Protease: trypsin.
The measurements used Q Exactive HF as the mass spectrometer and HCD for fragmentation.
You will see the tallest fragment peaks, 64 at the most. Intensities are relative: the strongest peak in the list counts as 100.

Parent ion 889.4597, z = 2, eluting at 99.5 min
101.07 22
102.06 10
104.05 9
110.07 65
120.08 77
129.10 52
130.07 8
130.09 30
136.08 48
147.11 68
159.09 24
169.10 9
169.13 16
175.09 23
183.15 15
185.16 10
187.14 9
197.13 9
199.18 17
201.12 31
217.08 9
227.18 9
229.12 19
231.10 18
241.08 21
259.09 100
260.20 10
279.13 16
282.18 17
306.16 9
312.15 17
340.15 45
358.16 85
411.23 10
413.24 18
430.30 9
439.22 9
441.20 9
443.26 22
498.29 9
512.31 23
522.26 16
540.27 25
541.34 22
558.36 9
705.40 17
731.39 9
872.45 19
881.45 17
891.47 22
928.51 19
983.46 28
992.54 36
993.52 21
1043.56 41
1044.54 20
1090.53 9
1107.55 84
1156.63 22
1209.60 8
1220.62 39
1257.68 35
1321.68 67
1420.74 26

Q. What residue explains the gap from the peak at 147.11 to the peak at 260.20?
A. The spacing comes out at 113.09. That corresponds to leucine or isoleucine (L/I), residue mass 113.08.

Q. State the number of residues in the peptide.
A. 15 residues.

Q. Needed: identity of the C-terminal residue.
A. Lysine, written K.

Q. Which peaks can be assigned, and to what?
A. {"immonium Q": 101.07, "a1": 102.06, "immonium M": 104.05, "y1-H2O": 129.10, "y1-NH3": 130.09, "y1": 147.11, "immonium W": 159.09, "LL-CO internal": 199.18, "VT internal": 201.12, "DT internal": 217.08, "LL internal": 227.18, "EV internal": 229.12, "a2": 231.10, "b2-H2O": 241.08, "b2": 259.09, "y2": 260.20, "b3-H2O": 340.15, "b3": 358.16, "y4": 430.30, "b4-H2O": 439.22, "b5-H2O": 540.27, "y5-NH3": 541.34, "y5": 558.36, "y6": 705.40, "y7": 891.47, "y8": 992.54, "y9-NH3": 1090.53, "y9": 1107.55, "y10-CH4SO": 1156.63, "y10": 1220.62, "y11-CH4SO": 1257.68, "y11": 1321.68, "y12": 1420.74}

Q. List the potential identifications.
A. EEVVTIDTWM(ox)QGLLK
Match confidence: almost certain
Could also be: n/a

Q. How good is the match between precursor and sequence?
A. Theoretical m/z 889.4557; mass error +4.5 ppm.

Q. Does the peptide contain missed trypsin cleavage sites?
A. It has none.